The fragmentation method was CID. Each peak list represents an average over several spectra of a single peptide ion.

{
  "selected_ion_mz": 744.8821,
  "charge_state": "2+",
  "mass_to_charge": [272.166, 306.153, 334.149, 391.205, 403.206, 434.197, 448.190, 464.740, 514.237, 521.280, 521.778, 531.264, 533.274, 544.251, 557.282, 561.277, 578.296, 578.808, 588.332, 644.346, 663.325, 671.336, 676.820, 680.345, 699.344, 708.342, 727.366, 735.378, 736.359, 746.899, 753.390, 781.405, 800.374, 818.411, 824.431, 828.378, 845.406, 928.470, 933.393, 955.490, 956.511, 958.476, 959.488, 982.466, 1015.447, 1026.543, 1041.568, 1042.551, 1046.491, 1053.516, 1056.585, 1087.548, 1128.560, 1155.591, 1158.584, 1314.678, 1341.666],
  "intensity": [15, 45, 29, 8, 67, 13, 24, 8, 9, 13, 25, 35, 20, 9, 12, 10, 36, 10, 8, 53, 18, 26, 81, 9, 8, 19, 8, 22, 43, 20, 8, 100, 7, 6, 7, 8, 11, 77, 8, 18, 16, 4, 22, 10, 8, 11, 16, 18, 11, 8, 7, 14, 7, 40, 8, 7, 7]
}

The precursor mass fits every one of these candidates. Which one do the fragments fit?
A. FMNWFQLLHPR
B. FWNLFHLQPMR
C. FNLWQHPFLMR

B, peptide FWNLFHLQPMR.

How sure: 99%
Fragment matches:
| m/z | ion |
|---|---|
| 306.153 | y2 |
| 334.149 | b2 |
| 391.205 | y6^2 |
| 403.206 | y3 |
| 448.190 | b3 |
| 464.740 | y7^2 |
| 514.237 | y4-NH3 |
| 521.280 | y8^2 |
| 531.264 | y4 |
| 533.274 | a4 |
| 544.251 | b4-NH3 |
| 561.277 | b4 |
| 578.296 | y9^2 |
| 644.346 | y5 |
| 671.336 | y10^2 |
| 680.345 | a5 |
| 708.342 | b5 |
| 736.359 | parent-NH3^2 |
| 781.405 | y6 |
| 828.378 | b6-NH3 |
| 845.406 | b6 |
| 928.470 | y7 |
| 958.476 | b7 |
| 1041.568 | y8 |
| 1155.591 | y9 |
| 1341.666 | y10 |